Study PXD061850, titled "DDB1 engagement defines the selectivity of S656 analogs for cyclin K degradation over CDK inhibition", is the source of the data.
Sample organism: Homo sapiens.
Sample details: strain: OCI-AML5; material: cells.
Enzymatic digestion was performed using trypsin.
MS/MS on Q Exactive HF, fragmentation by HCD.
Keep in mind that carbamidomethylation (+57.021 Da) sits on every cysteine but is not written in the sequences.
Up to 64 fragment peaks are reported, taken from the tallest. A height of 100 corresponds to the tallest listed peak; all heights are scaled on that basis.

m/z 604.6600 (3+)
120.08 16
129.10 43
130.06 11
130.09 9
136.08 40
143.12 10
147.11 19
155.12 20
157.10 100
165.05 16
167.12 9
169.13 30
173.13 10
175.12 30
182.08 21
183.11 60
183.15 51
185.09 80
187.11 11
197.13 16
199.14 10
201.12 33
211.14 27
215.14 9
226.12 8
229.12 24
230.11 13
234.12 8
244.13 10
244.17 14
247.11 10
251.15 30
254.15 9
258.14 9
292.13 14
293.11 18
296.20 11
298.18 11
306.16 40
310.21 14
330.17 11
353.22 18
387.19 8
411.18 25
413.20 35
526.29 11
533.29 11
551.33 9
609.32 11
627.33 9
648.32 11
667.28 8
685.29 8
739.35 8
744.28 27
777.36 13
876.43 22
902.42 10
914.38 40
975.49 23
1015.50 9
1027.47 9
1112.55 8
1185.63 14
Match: [Delta:H(2)C(2)]-SAIDLTPIVVEDKEEK
Confidence in the match: 85%
Could also be: none close
Modified residues: an acetaldehyde adduct on the N-terminus; Calculated monoisotopic mass: 1810.9564 Da; Precursor error: +1.0 ppm; Intensity explained: 36%; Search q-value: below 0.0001; Protein's organism: Homo sapiens; Order not fixed by the main ion series: S1-A2, P7-I8, K13-E15
Fragment annotation:
120.08 16 "?"
129.10 43 "y1-H2O"
130.06 11 "?"
130.09 9 "y1-NH3"
136.08 40 "?"
143.12 10 "?"
147.11 19 "y1"
155.12 20 "?"
157.10 100 "a2"
165.05 16 "?"
167.12 9 "?"
169.13 30 "?"
173.13 10 "?"
175.12 30 "?"
182.08 21 "?"
183.11 60 "?"
183.15 51 "?"
185.09 80 "b2"
187.11 11 "?"
197.13 16 "?"
199.14 10 "?"
201.12 33 "?"
211.14 27 "?"
215.14 9 "?"
226.12 8 "?"
229.12 24 "?"
230.11 13 "?"
234.12 8 "?"
244.13 10 "?"
244.17 14 "?"
247.11 10 "?"
251.15 30 "?"
254.15 9 "?"
258.14 9 "y2-H2O"
292.13 14 "?"
293.11 18 "?"
296.20 11 "?"
298.18 11 "b3"
306.16 40 "?"
310.21 14 "PIV internal"
330.17 11 "DLT internal"
353.22 18 "?"
387.19 8 "y3-H2O"
411.18 25 "?"
413.20 35 "b4"
526.29 11 "b5"
533.29 11 "y4"
551.33 9 "?"
609.32 11 "b6-H2O"
627.33 9 "b6"
648.32 11 "y5"
667.28 8 "?"
685.29 8 "?"
739.35 8 "?"
744.28 27 "?"
777.36 13 "y6"
876.43 22 "y7"
902.42 10 "?"
914.38 40 "?"
975.49 23 "y8"
1015.50 9 "?"
1027.47 9 "?"
1112.55 8 "?"
1185.63 14 "y10"